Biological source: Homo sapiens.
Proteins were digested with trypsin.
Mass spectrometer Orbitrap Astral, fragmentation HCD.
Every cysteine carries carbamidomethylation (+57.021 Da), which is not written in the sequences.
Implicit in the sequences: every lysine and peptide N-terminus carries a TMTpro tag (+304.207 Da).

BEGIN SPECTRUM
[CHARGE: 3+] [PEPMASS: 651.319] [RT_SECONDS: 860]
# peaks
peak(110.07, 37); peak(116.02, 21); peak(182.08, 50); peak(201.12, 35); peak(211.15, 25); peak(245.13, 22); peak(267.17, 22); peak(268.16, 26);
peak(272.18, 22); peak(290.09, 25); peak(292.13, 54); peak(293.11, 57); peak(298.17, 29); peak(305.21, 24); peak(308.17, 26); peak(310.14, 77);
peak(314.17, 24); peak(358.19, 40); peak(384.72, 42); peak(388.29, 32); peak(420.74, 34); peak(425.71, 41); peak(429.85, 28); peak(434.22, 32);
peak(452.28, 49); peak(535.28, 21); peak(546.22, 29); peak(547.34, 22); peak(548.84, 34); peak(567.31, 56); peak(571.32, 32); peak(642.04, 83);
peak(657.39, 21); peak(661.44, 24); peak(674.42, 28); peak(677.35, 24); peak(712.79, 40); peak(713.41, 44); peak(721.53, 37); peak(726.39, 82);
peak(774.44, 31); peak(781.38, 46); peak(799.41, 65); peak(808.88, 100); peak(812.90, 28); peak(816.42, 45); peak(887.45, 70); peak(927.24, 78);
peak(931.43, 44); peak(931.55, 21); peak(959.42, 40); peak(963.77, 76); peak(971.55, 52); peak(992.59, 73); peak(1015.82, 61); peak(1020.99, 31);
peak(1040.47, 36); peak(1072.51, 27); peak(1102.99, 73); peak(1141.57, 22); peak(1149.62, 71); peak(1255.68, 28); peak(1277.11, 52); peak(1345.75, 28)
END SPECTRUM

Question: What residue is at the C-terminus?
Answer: Tyrosine (Y).

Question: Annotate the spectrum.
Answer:
182.08	y1 +Y
310.14	y2 +Q
452.28	b1 +F
567.31	b2 +D
799.41	b4 +MT
959.42	b5 +C
1072.51	b6 +L
292.13	y2-H2O
293.11	y2-NH3
781.38	b4-H2O
931.43	a5
305.21	intact tag

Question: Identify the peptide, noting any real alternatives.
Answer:
- FDMTCLPLASTTQY (prob. 0.99)